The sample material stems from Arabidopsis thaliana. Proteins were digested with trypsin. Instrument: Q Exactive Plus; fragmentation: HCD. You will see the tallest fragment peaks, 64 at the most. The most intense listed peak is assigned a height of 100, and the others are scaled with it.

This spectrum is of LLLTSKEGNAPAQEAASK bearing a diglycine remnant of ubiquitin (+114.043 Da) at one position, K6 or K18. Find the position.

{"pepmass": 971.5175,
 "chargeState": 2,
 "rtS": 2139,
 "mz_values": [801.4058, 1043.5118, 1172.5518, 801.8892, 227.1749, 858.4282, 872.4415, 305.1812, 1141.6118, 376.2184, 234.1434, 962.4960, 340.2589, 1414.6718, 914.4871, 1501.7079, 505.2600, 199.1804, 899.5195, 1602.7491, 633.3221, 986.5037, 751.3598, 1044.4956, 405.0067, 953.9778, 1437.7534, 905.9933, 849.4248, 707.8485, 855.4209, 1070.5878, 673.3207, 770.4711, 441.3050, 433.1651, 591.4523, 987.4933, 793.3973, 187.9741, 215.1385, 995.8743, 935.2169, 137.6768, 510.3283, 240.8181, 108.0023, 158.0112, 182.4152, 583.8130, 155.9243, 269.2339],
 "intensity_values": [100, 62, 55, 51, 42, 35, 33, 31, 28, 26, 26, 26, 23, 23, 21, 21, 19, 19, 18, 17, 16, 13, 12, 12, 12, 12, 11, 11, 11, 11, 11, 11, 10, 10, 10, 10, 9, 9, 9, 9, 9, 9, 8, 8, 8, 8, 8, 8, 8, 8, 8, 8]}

The observation of y(8) at 801.4058, y(11) at 1043.5118 and y(12) at 1172.5518 is consistent with K6 and inconsistent with K18. It sits on K6: LLLTSK[GG]EGNAPAQEAASK.

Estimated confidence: 99%
Assignments: y(8) 801.4058 | y(11) 1043.5118 | y(12) 1172.5518 | y(15)(2+) 801.8892 | b(2) 227.1749 | y(16)(2+) 858.4282 | y(9) 872.4415 | y(3) 305.1812 | b(10) 1141.6118 | y(4) 376.2184 | y(2) 234.1434 | precursor-H2O(2+) 962.4960 | b(3) 340.2589 | y(13) 1414.6718 | y(14) 1501.7079 | y(5) 505.2600 | a(2) 199.1804 | b(7) 899.5195 | y(15) 1602.7491 | y(6) 633.3221 | y(10) 986.5037 | y(14)(2+) 751.3598 | b(13) 1437.7534 | y(16)-H2O(2+) 849.4248 | y(13)(2+) 707.8485 | y(9)-NH3 855.4209 | b(9) 1070.5878 | b(6) 770.4711 | b(4) 441.3050 | int. LT 215.1385 | b(5)-H2O 510.3283